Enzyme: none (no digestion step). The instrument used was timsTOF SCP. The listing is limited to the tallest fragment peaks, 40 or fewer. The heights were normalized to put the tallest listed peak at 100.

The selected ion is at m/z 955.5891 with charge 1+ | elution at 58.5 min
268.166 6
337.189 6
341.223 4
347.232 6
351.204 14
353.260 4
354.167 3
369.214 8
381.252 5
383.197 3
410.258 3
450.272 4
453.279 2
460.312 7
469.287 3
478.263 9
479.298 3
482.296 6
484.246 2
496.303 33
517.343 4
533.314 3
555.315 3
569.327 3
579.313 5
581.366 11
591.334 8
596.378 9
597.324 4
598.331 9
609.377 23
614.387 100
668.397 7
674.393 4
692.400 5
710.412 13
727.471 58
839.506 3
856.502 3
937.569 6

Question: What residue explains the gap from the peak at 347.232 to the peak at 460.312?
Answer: Gap 113.080: leucine or isoleucine (L/I), residue mass 113.084.

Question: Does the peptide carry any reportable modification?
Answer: No, nothing to report.

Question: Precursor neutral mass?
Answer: That works out to 954.582 Da: (m/z − 1.00728) × 1.

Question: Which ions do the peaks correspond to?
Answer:
347.232  y(3) +TKV
460.312  y(4) +I
517.343  y(5) +G
614.387  y(6) +P
727.471  y(7) +L
609.377  b(6)
710.412  b(7) +T
596.378  y(6)-H2O
478.263  b(5)-H2O
591.334  b(6)-H2O
692.400  b(7)-H2O
581.366  a(6)
937.569  prec-H2O
268.166  LPG internal
369.214  PGIT internal
381.252  LPGI internal
383.197  DLPG internal

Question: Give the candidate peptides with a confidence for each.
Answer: IDLPGITKV [very high]

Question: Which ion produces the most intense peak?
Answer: The identity of the m/z 614.387 peak is y(6): the last 6 residues (PGITKV), charge 1+.

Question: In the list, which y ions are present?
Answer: y3, y4, y5, y6 and y7.

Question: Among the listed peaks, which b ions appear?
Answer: b6 and b7.

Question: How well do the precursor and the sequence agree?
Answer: Since the calculated m/z is 955.5823, the error works out to +7.2 ppm.